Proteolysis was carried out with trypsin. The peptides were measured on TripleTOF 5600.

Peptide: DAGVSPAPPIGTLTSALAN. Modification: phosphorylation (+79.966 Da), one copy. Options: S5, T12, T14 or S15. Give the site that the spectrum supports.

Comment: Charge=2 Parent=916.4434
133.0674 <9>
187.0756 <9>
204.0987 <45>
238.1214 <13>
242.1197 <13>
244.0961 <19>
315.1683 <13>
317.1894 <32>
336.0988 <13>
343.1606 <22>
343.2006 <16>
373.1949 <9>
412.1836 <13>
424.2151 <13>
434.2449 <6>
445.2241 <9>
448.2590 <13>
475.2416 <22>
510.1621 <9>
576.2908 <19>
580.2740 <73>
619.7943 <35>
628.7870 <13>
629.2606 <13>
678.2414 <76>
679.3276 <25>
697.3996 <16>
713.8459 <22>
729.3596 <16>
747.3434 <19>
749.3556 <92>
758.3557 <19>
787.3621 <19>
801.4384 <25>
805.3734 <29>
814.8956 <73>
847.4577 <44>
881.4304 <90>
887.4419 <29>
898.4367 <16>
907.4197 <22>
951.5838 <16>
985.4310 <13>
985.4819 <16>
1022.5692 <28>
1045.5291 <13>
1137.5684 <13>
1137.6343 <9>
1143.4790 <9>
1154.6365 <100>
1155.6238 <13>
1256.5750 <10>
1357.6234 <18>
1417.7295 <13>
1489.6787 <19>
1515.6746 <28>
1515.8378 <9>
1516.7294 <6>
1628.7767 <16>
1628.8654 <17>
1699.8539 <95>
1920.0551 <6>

So it is S5: DAGVS[Phospho]PAPPIGTLTSALAN. The observation of b7 at 678.2414, y9 at 847.4577 and y12 at 1154.6365 is consistent with S5 and inconsistent with T12. The modification must be on S5, not on T14, to fit b7 at 678.2414, y9 at 847.4577 and y12 at 1154.6365. Placement on S5 fits b7 at 678.2414, y9 at 847.4577 and y12 at 1154.6365; placement on S15 does not.

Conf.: confident, 99%
Explained peaks:
y2	204.0987
b3	244.0961
b4	343.1606
b5-H3PO4	412.1836
y5	475.2416
b5	510.1621
y6	576.2908
b7-H3PO4	580.2740
b7	678.2414
y9	847.4577
b10-H3PO4	887.4419
parent-H2O^2	907.4197
b10	985.4310
b12-H3PO4	1045.5291
y12-NH3	1137.6343
b12	1143.4790
y12	1154.6365
b13	1256.5750
b14	1357.6234
b16-H3PO4	1417.7295
b16	1515.6746
b17	1628.7767
b18	1699.8539